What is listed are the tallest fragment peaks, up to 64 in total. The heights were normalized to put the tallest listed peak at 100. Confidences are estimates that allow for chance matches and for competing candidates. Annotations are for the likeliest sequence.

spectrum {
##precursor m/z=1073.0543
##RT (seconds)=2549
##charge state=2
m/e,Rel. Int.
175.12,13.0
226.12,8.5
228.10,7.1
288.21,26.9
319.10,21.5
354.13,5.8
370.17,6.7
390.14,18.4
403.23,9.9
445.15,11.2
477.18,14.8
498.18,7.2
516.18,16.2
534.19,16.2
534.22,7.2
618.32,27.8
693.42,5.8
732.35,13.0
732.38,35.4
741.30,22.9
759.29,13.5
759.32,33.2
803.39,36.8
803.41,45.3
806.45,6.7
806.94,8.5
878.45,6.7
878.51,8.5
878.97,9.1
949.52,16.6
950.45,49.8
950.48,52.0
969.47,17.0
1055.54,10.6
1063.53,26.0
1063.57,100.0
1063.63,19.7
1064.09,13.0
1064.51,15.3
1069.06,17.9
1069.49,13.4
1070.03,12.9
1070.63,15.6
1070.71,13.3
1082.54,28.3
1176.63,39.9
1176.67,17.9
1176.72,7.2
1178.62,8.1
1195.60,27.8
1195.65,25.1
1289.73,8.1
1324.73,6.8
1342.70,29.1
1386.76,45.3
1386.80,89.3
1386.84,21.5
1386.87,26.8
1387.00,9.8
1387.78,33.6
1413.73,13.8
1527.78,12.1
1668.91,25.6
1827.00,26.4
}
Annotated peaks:
y1	175.12
y2	288.21
y3	403.23
y5	618.32
y6	732.38
y7	803.41
y8	950.48
y9	1063.57
y10	1176.63
y11	1289.73
y12	1386.76
y14^2	806.45
y15	1668.91
y17	1827.00
y18^2	949.52
b3	319.10
b4	390.14
b5	477.18
b6	534.19
b8	759.32
b10	969.47
b11	1082.54
b12	1195.60
b13	1342.70
b14	1413.73
b15	1527.78
b6-H2O	516.18
b8-H2O	741.30
b11-H2O	1064.51
b12-NH3	1178.62
Possible peptides:
* SC(cam)AASGPQPLLLFANSQDIR	99%
Monoisotopic mass: 2144.0684 Da; Mass error: +11.9 ppm; Matched intensity: 57%; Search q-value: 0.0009; Organism: Mus musculus; Observed mass: 2144.094 Da

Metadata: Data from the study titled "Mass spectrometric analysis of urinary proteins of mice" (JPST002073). Sample: Mus musculus. Enzyme used for proteolysis: trypsin. Source instrument: TripleTOF 5600.